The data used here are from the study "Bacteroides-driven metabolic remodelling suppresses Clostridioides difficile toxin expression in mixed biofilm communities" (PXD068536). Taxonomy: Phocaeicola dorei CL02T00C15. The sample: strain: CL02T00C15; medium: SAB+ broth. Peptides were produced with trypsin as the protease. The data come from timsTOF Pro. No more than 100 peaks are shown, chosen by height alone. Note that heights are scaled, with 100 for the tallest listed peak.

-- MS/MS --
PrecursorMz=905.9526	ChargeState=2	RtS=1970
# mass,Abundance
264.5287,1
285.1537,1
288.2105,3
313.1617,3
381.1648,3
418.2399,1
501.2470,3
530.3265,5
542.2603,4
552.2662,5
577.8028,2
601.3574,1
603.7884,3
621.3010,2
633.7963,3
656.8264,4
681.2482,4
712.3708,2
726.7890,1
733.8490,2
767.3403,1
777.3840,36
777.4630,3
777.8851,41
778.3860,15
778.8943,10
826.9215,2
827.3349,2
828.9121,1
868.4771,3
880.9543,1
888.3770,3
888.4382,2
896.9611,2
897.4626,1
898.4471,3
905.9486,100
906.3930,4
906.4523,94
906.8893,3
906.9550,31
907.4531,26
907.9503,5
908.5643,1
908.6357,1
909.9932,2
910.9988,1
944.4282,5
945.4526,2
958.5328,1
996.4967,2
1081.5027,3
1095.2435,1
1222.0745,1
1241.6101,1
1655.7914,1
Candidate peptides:
* ASVPSGASTGEHEALELR [secure]
PTMs: none
Error: +2.7 ppm
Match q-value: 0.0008
Neutral mass: 1809.891 Da
Interpreted peaks: 530.3265 y4, 601.3574 y5, 996.4967 y8, 577.8028 y10^2+, 1241.6101 y11, 621.3010 y11^2+, 656.8264 y12^2+, 777.3840 y15^2+, 826.9215 y16^2+, 944.4282 b11, 1081.5027 b12, 552.2662 b7-18, 896.9611 precursor-18^2+, 905.9486 precursor^2+, 777.8851 y15^2+ iso1, 778.3860 y15^2+ iso2, 778.8943 y15^2+ iso3, 897.4626 precursor-18^2+ iso1, 906.4523 precursor^2+ iso1, 906.9550 precursor^2+ iso2, 907.4531 precursor^2+ iso3